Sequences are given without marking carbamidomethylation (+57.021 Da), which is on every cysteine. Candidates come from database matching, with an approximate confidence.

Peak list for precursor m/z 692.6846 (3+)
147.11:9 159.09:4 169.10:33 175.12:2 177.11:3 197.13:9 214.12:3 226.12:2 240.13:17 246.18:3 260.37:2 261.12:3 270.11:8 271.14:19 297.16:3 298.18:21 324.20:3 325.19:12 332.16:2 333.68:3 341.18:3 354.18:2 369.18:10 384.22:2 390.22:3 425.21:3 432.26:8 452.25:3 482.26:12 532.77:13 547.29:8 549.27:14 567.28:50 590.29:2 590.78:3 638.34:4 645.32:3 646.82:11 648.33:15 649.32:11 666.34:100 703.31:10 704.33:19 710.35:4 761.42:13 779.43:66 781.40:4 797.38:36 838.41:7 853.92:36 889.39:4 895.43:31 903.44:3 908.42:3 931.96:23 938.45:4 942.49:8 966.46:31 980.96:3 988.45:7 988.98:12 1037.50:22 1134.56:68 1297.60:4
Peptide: VNGVLWDLDRPLEFSCR - confident, 99%
Modified residues: only the fixed ones | Elemental formula: C92H142N26O27S | Precursor error: +2.9 ppm | Explained intensity: 21% | Protein match: threonine--tRNA ligase (NEZAVI_LOCUS11481, A0A9P0HIP2) | Position in protein: 180-196 | Observed mass: 2075.032 Da
Fragment assignments: 175.12 [y1] | 908.42 [y7] | 532.77 [y8(2+)] | 590.29 [y9(2+)] | 646.82 [y10(2+)] | 704.33 [y11(2+)] | 797.38 [y12(2+)] | 853.92 [y13(2+)] | 931.96 [y15(2+)] | 988.98 [y16(2+)] | 214.12 [b2] | 271.14 [b3] | 384.22 [int. NGVL] | 159.09 [imm W]

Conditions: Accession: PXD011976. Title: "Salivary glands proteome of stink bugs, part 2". Sample from Nezara viridula. The sample: material: salivary glands; sex and stage: mature female; extract: soluble protein extract, trypsin digest. The peptides result from digestion with trypsin. MS used: Q Exactive Plus.